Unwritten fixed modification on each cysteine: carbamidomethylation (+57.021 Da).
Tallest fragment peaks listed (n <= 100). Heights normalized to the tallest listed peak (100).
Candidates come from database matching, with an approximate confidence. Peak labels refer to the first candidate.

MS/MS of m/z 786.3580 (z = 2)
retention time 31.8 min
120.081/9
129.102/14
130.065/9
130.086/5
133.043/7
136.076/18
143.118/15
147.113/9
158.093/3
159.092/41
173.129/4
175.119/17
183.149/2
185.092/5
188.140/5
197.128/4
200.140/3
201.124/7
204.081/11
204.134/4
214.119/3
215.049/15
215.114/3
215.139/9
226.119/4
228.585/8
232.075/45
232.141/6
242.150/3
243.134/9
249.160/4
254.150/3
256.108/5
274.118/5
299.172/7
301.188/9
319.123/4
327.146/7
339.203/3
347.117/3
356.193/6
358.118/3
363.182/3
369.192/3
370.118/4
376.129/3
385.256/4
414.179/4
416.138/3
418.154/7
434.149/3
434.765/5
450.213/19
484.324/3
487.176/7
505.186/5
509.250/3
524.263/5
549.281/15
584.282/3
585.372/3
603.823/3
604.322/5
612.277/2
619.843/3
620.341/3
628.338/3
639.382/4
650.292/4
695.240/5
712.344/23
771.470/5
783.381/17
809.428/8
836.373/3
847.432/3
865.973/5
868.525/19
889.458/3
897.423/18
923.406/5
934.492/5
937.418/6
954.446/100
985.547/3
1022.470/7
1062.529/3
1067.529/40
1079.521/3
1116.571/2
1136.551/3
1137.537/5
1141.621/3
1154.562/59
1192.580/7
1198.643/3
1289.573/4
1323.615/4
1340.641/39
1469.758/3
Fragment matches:
ion	m/z
immonium C(cam)	133.04
immonium Y	136.08
y1-NH3	158.09
immonium W	159.09
internal SL-CO	173.13
y1	175.12
internal SL	201.12
a2	204.08
y2-NH3	215.11
b2	232.08
y2	232.14
internal WS-H2O	256.11
internal WS	274.12
internal CW-CO	319.12
internal CW	347.12
internal LGNA	356.19
y3	363.18
internal CWS-H2O	416.14
b3	418.15
internal CWS	434.15
y4	450.21
b4-H2O	487.18
b4	505.19
y5	549.28
y6	712.34
y7	783.38
y8	897.42
y9-NH3	937.42
y9	954.45
y10	1067.53
y11-H2O	1136.55
y11-NH3	1137.54
y11	1154.56
y12-NH3	1323.62
y12	1340.64
Plausible peptides:
1. ACWSLGNAYVSMGR (secure, 99%)
Molecular formula: C67H102N20O20S2 | Matched intensity: 63% | Bond coverage: 12 of 13 | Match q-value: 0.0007 | Source protein: G-protein-signaling modulator 1 (GPSM1, Q86YR5) | Position in protein: 331-344 | Taxon: Homo sapiens | Order not fixed by the main ion series: A1-C2

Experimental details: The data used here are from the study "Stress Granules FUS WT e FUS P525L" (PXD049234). Sample from Homo sapiens. The sample: material: stress granule immunoprecipitate; genotype: FUS P525L; treatment: anti-GFP pull-down (GFP-G3BP1); stress: sodium arsenite 0.5 mM. enzyme=trypsin. How were the spectra acquired? On Orbitrap Exploris 480, using HCD.